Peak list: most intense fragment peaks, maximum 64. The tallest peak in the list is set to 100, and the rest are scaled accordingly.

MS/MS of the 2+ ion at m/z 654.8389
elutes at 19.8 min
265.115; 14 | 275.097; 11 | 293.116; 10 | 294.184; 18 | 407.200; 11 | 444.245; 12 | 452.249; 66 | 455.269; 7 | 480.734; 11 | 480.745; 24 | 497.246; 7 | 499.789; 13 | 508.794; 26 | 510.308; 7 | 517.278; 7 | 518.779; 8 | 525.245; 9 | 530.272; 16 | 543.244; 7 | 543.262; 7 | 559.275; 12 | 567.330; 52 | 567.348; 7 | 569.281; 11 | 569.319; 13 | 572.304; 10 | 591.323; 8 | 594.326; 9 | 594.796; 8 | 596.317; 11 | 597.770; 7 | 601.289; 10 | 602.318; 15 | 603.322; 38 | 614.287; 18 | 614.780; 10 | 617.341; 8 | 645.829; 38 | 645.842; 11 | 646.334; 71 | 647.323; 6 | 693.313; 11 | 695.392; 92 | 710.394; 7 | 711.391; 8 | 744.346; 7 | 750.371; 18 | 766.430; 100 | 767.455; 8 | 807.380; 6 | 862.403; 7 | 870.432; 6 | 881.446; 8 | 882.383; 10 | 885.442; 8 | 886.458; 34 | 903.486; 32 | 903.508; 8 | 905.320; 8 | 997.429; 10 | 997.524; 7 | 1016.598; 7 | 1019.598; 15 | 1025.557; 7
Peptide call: EYLHAQGVVHR
Certainty: 99%
Alternatives: nothing close
Cleavages seen: 7 of 10 | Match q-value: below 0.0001 | Source protein: Ribosomal protein S6 kinase alpha-3 (RPS6KA3, P51812) | Protein's organism: Homo sapiens | Measured neutral mass: 1307.663 Da | Peptide ends: one end was not made by the enzyme | Residues whose order the peaks leave open: E1-Y2, H10-R11
Labelled peaks:
y4 510.308
y5 567.330
y6 695.392
y7 766.430
y8 903.486
y8++ 452.249
y9++ 508.794
b2 293.116
b4 543.262
b5 614.287
b9 997.524
y8-NH3 886.458
b4-H2O 525.245
b10-NH3++ 559.275
a2 265.115
precursor-H2O++ 645.842
precursor-NH3++ 646.334

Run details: The sample comes from Homo sapiens. Recorded for this sample: material: esophagogastric junction tissue. For digestion, trypsin was used. The instrument used was autoflex.